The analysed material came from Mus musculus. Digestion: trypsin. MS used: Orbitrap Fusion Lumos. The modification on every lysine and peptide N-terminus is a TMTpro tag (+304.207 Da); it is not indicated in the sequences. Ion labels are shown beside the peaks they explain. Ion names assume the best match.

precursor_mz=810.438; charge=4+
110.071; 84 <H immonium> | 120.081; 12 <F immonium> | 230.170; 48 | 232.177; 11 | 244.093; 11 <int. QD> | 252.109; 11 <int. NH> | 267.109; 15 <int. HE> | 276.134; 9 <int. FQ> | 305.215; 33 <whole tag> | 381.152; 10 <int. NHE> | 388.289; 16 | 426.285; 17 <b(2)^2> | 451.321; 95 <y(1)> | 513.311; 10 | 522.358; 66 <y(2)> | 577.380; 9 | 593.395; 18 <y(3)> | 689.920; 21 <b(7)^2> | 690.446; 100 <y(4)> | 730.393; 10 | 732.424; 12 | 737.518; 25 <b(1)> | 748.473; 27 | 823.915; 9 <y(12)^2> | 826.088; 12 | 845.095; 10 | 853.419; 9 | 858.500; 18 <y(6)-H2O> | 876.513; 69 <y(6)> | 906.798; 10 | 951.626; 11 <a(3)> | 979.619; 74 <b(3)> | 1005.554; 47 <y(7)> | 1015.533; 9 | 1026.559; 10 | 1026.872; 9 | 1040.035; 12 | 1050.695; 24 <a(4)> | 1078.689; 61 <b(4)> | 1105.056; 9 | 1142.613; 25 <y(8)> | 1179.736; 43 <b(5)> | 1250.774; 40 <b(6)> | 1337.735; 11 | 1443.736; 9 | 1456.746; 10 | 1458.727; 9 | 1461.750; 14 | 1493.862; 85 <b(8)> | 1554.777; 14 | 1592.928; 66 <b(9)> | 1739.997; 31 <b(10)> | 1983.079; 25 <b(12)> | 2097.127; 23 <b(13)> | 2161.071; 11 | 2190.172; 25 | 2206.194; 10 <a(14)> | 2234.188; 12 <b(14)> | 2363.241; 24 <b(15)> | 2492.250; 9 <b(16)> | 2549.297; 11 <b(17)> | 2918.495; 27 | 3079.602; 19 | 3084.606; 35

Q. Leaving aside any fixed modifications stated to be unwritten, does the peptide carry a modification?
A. No, there is none to report.

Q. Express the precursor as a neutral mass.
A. M = (m/z − 1.00728) × 4 = 3237.723 Da.

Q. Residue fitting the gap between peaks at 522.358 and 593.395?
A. The difference is 71.037, which corresponds to alanine (A), residue mass 71.037.

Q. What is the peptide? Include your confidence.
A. KNQVTAQDVFQDNHEEGPAAK (99%)